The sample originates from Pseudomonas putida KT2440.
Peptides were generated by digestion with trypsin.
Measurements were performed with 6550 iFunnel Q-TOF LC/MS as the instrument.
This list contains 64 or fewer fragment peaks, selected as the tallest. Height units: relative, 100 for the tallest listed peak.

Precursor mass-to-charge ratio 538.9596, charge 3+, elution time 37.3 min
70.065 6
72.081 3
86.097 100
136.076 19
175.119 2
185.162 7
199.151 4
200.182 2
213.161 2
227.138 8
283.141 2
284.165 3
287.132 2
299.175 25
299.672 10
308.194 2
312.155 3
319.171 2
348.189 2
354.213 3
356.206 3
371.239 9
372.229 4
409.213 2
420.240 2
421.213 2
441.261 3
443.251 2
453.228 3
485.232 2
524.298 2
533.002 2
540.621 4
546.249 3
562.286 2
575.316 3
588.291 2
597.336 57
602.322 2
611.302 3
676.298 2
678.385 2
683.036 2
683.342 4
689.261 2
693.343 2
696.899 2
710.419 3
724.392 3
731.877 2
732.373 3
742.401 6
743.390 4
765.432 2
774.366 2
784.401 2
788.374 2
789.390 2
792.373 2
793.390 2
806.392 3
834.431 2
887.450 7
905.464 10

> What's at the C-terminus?
R = arginine.

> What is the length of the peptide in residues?
Residues: 14.

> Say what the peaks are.
175.119 is y1 +R | 371.239 is y3 +PV | 597.336 is y5 +PE | 299.175 is y5++ | 710.419 is y6 +I | 213.161 is b2 +LV | 443.251 is b4 +ET | 742.401 is b7 +LDA | 905.464 is b8 +Y | 354.213 is y3-NH3 | 693.343 is y12-NH3++ | 724.392 is b7-H2O | 887.450 is b8-H2O | 185.162 is a2 | 70.065 is P immonium | 72.081 is V immonium | 86.097 is L/I immonium | 136.076 is Y immonium

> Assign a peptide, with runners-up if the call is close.
* LVETLDAYIPEPVR, 0.99

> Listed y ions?
y1, y3, y5 and y6.

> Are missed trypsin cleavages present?
The peptide contains none.

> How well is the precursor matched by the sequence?
Theoretical m/z = 538.9628, thus error = -5.9 ppm.

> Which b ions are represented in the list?
b2, b4, b7 and b8.